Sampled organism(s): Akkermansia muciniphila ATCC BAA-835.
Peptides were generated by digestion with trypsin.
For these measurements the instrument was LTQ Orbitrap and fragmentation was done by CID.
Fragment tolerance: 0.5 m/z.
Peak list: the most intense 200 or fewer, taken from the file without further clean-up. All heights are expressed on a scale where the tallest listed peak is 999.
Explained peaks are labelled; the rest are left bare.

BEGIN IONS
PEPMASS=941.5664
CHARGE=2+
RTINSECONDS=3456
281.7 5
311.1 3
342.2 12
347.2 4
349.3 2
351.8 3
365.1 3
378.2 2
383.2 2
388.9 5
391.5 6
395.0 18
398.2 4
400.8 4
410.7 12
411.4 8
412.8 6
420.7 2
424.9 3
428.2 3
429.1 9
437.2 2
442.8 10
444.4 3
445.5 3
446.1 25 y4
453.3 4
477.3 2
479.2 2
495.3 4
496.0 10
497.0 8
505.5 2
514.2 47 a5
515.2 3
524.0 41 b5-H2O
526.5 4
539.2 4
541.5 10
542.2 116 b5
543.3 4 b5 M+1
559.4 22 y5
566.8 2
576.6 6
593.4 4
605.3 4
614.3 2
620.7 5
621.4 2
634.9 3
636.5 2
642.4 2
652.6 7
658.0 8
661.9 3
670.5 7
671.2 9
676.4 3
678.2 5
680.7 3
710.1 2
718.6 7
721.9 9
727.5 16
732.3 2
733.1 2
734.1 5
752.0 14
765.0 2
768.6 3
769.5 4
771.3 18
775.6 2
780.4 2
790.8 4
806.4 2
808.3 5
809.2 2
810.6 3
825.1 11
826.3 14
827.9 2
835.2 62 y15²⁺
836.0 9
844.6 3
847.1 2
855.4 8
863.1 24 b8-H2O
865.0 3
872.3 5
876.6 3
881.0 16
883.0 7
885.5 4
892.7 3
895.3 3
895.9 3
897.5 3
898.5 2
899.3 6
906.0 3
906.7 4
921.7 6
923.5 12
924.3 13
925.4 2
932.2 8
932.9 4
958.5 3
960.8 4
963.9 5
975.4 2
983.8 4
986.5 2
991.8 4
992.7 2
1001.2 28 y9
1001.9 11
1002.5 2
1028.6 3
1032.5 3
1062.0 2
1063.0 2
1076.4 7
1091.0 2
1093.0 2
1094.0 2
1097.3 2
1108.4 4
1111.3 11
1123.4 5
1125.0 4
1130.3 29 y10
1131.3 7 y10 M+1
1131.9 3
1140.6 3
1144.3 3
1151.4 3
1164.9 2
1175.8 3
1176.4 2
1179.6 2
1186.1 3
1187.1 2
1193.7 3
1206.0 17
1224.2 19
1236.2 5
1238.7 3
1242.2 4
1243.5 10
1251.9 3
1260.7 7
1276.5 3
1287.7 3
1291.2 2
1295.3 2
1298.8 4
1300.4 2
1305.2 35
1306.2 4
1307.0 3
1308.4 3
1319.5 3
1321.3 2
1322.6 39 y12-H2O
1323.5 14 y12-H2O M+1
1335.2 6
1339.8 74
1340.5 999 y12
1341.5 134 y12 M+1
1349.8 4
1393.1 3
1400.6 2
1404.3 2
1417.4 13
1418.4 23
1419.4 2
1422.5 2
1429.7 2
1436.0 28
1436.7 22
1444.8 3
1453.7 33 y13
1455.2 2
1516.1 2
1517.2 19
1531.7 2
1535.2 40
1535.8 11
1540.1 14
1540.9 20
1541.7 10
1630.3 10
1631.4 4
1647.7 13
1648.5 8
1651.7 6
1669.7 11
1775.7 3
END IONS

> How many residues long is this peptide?
Residue count: 17.

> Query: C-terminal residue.
Lysine, written K.

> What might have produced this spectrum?
VLESLPLEETLVIVISK (confident, 99%)

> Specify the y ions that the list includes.
y4, y5, y9, y10, y12, y13 and y15.